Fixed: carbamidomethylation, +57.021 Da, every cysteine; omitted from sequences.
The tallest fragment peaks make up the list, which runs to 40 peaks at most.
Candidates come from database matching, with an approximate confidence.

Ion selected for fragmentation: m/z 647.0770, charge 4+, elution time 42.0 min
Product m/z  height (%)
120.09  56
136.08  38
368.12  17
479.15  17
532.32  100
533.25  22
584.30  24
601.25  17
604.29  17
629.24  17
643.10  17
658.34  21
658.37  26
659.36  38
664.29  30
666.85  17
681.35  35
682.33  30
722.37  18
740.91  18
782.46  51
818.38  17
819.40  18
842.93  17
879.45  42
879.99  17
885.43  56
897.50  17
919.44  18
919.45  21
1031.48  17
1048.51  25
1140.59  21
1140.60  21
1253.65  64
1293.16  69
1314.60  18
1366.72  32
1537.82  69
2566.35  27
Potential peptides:
* KYFQNFGYGNIIQDDHIPFLR	confident, 99%
Modifications: none | Molecular formula: C122H173N31O32 | Precursor error: -2.9 ppm | Bond coverage: 10 of 20 | Protein match: Glutaminyl-peptide cyclotransferase (Qpct, Q9CYK2) | Residues: 293-313 | Measured neutral mass: 2584.279 Da
Explained peaks: immonium Y = 136.08 | int DDH = 368.12 | y4 = 532.32 | b5 = 681.35 | y12 2+ = 740.91 | y6 = 782.46 | y15 2+ = 879.45 | b7 = 885.43 | y7 = 897.50 | b8-NH3 = 1031.48 | b8 = 1048.51 | y9 = 1140.59 | y10 = 1253.65 | p 2+ = 1293.16 | y13 = 1537.82

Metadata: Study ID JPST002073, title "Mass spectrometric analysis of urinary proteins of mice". This sample is of Mus musculus origin. Conditions of this sample: material: urine. Digested with trypsin. The instrument was TripleTOF 5600.